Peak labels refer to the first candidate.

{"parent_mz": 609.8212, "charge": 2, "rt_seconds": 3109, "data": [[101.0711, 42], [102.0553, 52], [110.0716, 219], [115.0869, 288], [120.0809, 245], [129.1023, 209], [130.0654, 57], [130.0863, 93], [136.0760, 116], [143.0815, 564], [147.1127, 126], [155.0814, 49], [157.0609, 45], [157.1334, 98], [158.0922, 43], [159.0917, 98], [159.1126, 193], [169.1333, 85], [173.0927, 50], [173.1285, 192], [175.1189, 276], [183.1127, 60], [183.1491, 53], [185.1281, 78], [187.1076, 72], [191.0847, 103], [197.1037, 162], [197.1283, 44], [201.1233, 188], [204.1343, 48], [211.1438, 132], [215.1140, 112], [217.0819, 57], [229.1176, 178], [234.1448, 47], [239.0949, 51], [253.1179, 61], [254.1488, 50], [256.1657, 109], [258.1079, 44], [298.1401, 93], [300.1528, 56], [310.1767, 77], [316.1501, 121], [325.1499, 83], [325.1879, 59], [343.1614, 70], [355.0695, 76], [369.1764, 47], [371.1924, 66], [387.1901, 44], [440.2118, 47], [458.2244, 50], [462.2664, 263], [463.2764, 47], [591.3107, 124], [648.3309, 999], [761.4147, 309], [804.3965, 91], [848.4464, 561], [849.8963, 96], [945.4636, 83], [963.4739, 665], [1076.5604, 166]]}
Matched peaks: 175.1189 (y1+ +R), 462.2664 (y4+ +SSL), 591.3107 (y5+ +E), 648.3309 (y6+ +G), 761.4147 (y7+ +L), 848.4464 (y8+ +S), 963.4739 (y9+ +D), 1076.5604 (y10+ +L), 143.0815 (b2+ +AA), 256.1657 (b3+ +L), 371.1924 (b4+ +D), 458.2244 (b5+ +S), 158.0922 (y1-NH3+), 945.4636 (y9-H2O+), 440.2118 (b5-H2O+), 115.0869 (a2+), 157.1334 (int. AL-CO), 173.1285 (int. SL-CO), 183.1127 (int. SL-H2O), 185.1281 (int. AL), 201.1233 (int. SL), 217.0819 (int. ES), 229.1176 (int. LD), 298.1401 (int. LDS-H2O), 300.1528 (int. ALD), 316.1501 (int. LDS), 387.1901 (int. ALDS), 102.0553 (Imm-E)
Call: AALDSLGESSLR
Confidence: high
PTMs: none | Bond coverage: 8 of 11 | Source protein: Chromatin-remodeling complex ATPase chain Iswi (Iswi, Q24368) | Position in protein: 638-649 | Measured neutral mass: 1217.628 Da | Order taken from the database: S9-L11

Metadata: Sample species: Drosophila melanogaster. The digesting enzyme was trypsin. The peptide ions were fragmented by HCD; the mass spectrometer was Q Exactive.